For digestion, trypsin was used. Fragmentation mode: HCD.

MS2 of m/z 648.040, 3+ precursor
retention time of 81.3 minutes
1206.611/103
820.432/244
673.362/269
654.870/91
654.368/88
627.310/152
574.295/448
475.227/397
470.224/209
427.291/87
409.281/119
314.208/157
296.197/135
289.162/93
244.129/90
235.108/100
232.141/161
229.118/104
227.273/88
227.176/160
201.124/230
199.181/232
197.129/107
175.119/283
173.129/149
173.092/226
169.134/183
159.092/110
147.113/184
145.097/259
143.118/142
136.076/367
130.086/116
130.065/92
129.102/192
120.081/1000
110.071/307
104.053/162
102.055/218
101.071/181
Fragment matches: imm(E) at 102.055, imm(F) at 120.081, int(PV-CO) at 169.134, int(LS-CO) at 173.129, y1 at 175.119, int(PV) at 197.129, a2 at 199.181, int(LS) at 201.124, b2 at 227.176, int(DI) at 229.118, y2 at 289.162, b3-H2O at 296.197, b3 at 314.208, b4-H2O at 409.281, b4 at 427.291, int(PVGTD) at 470.224, y4 at 475.227, y5 at 574.295, y6 at 673.362, y7 at 820.432, y11 at 1206.611
Candidate sequences:
1. LLSLLPVGTDIFVVGENR - 0.99
Mods: none | Molecular formula: C89H148N22O26 | Bond coverage: 10 of 17 | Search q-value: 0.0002 | Peptide ends: one end was not made by the enzyme | Residues the ladder does not order: L5-V7, G8-I11, G15-E16